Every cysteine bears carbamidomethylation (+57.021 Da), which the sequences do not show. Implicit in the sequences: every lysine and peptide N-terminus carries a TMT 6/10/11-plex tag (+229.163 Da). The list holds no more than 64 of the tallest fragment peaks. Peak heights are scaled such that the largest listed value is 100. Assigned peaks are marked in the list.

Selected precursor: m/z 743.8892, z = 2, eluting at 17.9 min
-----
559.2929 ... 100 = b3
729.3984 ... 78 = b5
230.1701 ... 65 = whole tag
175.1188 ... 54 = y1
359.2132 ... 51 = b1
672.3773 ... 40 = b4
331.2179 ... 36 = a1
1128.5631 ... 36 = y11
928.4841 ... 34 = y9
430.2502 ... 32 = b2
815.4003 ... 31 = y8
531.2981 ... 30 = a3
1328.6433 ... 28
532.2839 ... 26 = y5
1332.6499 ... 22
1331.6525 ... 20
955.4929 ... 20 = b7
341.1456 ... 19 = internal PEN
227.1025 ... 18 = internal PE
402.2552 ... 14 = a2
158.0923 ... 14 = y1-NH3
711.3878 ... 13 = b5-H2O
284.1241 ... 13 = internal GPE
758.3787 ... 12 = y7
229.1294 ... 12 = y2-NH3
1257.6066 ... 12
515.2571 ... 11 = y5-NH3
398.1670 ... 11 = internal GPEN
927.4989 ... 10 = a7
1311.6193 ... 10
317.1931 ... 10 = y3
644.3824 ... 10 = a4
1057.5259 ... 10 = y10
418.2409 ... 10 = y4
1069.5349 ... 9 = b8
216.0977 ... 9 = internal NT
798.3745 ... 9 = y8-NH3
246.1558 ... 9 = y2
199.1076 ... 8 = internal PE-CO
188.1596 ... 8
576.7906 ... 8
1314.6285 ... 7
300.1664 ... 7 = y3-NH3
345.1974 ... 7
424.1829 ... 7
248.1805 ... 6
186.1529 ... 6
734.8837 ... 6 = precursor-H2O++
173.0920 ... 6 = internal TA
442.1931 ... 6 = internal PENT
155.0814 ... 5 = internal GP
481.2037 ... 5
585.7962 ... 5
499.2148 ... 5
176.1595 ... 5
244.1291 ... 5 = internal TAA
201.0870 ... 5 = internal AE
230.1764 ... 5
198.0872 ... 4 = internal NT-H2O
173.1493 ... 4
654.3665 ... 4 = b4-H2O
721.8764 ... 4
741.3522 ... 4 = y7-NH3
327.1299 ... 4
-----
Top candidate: EAELGPENTAAR
Est. probability: 99%
Mods: only the fixed ones; Elemental formula: C59[13C]4H104N17[15N]O23; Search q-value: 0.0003; Precursor neutral mass: 1485.764 Da

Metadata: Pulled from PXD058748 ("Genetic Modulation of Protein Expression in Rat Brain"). Sample source (organism): Rattus norvegicus. The digest was prepared with trypsin. The fragmentation method was HCD, and the measurements were made on Orbitrap Fusion.